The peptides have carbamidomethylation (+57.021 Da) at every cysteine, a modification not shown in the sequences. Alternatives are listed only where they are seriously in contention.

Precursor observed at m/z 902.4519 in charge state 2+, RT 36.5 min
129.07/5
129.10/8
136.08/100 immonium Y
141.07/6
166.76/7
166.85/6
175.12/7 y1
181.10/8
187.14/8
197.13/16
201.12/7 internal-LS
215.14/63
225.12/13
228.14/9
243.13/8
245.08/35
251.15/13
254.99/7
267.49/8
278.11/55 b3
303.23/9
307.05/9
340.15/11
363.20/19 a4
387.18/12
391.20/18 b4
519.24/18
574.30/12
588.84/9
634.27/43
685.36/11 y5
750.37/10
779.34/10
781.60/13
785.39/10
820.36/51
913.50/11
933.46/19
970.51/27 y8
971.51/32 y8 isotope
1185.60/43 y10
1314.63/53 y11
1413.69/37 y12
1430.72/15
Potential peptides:
1) GGYIVESQGVEYFLSR: confident
PTMs: none
Chemical formula: C82H122N20O26
Precursor mass error: +3.0 ppm
Bond coverage: 7 of 15
Protein's organism: Helicobacter pylori
Order not fixed by the main ion series: G1-Y3, S7-Q8, G9-E11, Y12-S15

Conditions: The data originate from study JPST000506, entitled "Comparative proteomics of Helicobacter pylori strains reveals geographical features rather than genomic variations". Experimental condition: organism: Helicobacter pylori. Enzyme used for proteolysis: trypsin.